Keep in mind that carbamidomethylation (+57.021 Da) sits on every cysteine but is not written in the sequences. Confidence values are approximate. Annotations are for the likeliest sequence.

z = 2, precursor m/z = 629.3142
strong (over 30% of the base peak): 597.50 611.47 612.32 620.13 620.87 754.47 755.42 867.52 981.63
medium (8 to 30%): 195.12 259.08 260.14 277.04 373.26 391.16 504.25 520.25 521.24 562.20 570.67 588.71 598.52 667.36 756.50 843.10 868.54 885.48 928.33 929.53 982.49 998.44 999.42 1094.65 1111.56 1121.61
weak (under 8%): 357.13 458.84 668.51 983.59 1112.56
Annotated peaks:
260.14 y2+ +IK
373.26 y3+ +L
520.25 y4+ +F
667.36 y5+ +M[Oxidation]
754.47 y6+ +S
867.52 y7+ +L
981.63 y8+ +N
277.04 b2+ +M[Oxidation]E
391.16 b3+ +N
504.25 b4+ +L
885.48 b7+ +SM[Oxidation]F
998.44 b8+ +L
1111.56 b9+ +I
259.08 b2-H2O+
620.13 parent-H2O++
755.42 y6+ 13C
982.49 y8+ 13C
999.42 b8+ 13C
1112.56 b9+ 13C
Plausible peptides: {"M[Oxidation]ENLSM[Oxidation]FLIK": 0.99}
Elemental formula: C55H92N12O17S2
Mass error: -0.5 ppm
Explained intensity: 48%
Bond coverage: 8 of 9
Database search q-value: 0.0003
Organism: Homo sapiens

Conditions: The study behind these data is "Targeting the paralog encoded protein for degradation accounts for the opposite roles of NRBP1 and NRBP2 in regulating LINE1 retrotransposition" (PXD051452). Species of origin: Homo sapiens. Sample conditions: strain: MCF-7; material: cells; extract: immunoprecipitate, in-gel trypsin digest. The sample was digested using trypsin. Fragment tolerance: 0.5 m/z.